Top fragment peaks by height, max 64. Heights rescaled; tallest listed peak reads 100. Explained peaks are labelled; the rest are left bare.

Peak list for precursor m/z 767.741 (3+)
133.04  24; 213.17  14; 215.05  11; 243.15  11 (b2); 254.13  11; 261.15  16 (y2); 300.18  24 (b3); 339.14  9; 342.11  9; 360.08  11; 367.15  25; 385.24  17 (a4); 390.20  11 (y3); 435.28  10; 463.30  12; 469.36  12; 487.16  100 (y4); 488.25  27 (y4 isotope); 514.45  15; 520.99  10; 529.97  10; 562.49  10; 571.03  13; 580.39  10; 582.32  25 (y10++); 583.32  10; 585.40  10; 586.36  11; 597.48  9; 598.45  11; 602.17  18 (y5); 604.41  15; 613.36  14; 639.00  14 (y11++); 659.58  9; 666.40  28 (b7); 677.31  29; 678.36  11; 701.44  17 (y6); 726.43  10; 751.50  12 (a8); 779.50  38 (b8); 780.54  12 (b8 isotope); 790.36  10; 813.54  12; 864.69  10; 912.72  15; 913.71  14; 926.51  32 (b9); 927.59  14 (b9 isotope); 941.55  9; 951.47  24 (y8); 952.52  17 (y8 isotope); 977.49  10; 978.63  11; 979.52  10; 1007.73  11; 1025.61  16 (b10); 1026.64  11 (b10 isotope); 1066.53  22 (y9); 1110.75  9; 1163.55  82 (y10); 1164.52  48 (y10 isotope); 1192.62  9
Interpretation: LEGLPGVLFVLPDSYVDPENK
How sure: 99%
Lower-ranked matches: none close
Modified residues: none
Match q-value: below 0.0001

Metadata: The sample under study is from Arabidopsis thaliana. Experimental condition: treatment: CLE45 peptide; material: roots; dose: 20 nM; time: 3 h treatment; extract: anti-GFP immunoprecipitate, gel lane 15-250 kDa. Digested with trypsin. MS instrument: Orbitrap Fusion. Fragments were measured at unit resolution, so match them within 0.5 m/z.